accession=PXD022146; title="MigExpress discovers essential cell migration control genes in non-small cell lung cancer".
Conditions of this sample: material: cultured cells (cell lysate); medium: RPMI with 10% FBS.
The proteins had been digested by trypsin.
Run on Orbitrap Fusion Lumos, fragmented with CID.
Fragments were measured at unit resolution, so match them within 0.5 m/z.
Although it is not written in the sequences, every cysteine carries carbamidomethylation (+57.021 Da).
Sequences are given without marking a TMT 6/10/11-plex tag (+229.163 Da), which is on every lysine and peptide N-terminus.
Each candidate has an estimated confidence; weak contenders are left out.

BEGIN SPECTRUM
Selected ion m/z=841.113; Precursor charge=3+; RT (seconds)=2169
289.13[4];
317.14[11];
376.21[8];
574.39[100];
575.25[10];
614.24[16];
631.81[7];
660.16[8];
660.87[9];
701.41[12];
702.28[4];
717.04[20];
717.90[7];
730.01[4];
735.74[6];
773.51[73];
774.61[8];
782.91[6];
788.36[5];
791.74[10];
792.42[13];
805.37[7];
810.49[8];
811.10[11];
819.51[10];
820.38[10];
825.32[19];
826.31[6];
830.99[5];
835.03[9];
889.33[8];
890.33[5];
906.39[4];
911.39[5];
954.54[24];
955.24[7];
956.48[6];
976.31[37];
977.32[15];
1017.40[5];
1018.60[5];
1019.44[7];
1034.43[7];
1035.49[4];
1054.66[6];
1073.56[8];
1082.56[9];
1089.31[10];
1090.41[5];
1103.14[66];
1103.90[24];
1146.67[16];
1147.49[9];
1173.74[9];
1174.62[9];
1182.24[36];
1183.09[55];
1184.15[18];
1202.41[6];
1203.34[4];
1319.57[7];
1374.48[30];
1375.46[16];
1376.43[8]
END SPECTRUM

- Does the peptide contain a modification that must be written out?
  Nope.

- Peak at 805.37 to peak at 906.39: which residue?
  Gap 101.02: threonine (T), residue mass 101.05.

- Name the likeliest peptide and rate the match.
  SPAESCDLLGDIQTCIRK (firm)

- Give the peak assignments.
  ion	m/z
a1	289.13
b1	317.14
y1	376.21
y7^2+	574.39
b4	614.24
y8^2+	631.81
y9^2+	660.87
b5	701.41
b5 isotope	702.28
y10^2+	717.04
y11^2+	773.51
y4-NH3	788.36
y4	805.37
y12^2+	830.99
p-H2O^3+	835.03
y5-NH3	889.33
y5-NH3 isotope	890.33
y5	906.39
y13^2+	911.39
y14^2+	954.54
b7	976.31
b7 isotope	977.32
y6-NH3	1017.40
y15^2+	1019.44
y6	1034.43
y6 isotope	1035.49
y16^2+	1054.66
b17^2+	1073.56
b8	1089.31
b8 isotope	1090.41
y17^2+	1103.14
b9	1202.41
b9 isotope	1203.34
y9	1319.57
b11	1374.48
b11 isotope	1375.46

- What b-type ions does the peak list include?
  b1, b4, b5, b7, b8, b9, b11 and b17.

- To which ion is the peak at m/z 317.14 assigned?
  The signal at m/z 317.14 is annotated b1: the first residue (S), charge 1+.